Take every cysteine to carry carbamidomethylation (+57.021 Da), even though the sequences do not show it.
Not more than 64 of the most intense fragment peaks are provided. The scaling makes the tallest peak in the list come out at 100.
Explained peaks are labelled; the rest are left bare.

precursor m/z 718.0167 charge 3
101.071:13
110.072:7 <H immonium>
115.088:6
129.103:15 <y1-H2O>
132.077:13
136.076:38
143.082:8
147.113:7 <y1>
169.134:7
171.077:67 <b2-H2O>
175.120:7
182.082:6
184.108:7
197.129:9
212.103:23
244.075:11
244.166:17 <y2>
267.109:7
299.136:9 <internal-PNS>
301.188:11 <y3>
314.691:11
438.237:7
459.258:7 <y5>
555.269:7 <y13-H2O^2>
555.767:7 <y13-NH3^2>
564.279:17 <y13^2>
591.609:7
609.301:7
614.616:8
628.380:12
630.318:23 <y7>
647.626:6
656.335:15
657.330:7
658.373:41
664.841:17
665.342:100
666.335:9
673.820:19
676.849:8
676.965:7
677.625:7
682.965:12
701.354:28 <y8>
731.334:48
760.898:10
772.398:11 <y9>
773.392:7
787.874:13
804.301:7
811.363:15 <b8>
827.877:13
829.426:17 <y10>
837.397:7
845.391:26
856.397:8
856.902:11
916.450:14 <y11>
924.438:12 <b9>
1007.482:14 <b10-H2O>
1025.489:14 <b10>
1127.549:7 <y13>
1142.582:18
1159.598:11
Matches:
  TSEGAHLDITPNSGAAGNSAGPK: confident
Chemical formula: C88H142N28O35
Mass error: +4.2 ppm
Explained intensity: 34%
Cleavages seen: 12 of 22
Source protein: Protein NDRG1 (NDRG1, Q92597)
Position in protein: 366-388
Observed mass: 2151.028 Da

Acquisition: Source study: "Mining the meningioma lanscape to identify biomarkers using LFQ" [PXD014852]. Sample organism: Homo sapiens. Sample details: material: brain tumor tissue; clinical group: meningioma. Proteolysis: trypsin. Mass spectrometer: Q Exactive. Fragmentation method: HCD.